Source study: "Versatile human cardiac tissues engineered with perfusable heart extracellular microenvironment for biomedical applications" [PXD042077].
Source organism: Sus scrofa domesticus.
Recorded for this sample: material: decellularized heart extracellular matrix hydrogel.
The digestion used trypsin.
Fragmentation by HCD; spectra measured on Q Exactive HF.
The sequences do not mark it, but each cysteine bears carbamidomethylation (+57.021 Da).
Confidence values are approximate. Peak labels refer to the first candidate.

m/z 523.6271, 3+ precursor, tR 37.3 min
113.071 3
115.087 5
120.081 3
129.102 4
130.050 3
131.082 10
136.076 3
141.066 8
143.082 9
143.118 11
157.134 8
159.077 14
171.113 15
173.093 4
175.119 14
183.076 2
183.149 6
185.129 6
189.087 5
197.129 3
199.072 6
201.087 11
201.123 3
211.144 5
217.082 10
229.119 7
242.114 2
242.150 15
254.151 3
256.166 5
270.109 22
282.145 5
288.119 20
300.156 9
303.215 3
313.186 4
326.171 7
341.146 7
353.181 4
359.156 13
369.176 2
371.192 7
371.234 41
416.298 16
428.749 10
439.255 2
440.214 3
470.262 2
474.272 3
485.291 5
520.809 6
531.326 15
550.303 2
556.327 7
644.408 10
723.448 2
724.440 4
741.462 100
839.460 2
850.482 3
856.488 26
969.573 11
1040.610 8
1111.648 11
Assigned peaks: 115.087 internal AA-CO, 131.082 a2, 141.066 b2-H2O, 143.082 internal AA, 143.118 internal AV-CO, 157.134 internal AL-CO, 159.077 b2, 171.113 internal AV, 173.093 internal EA-CO, 175.119 y1, 183.076 internal EA-H2O, 183.149 internal PL-CO, 185.129 internal AL, 189.087 internal SE-CO, 199.072 internal SE-H2O, 201.087 internal EA, 201.123 internal LD-CO, 211.144 internal PL, 217.082 internal SE, 229.119 internal LD, 242.150 internal AVA, 256.166 internal AAL, 270.109 b3-H2O, 282.145 internal EAV-H2O, 288.119 b3, 300.156 internal EAV, 303.215 y2, 313.186 internal AVAA, 326.171 internal LDP, 341.146 b4-H2O, 359.156 b4, 371.192 internal EAVA, 371.234 y6^2, 416.298 y3, 428.749 y7^2, 439.255 internal LDPL, 440.214 b5-H2O, 485.291 y8^2, 520.809 y9^2, 531.326 y4, 556.327 y10^2, 644.408 y5, 723.448 y6-H2O, 724.440 y6-NH3, 741.462 y6, 839.460 y7-NH3, 856.488 y7, 969.573 y8, 1040.610 y9, 1111.648 y10
Sequence: ASEAVAALDPLDLKR
Confidence in the match: 99%
Modifications: none | Formula: C68H117N19O23 | Explained intensity: 93% | Bond coverage: 13 of 14 | Observed mass: 1567.859 Da | Order not shown by the fragments: A1-S2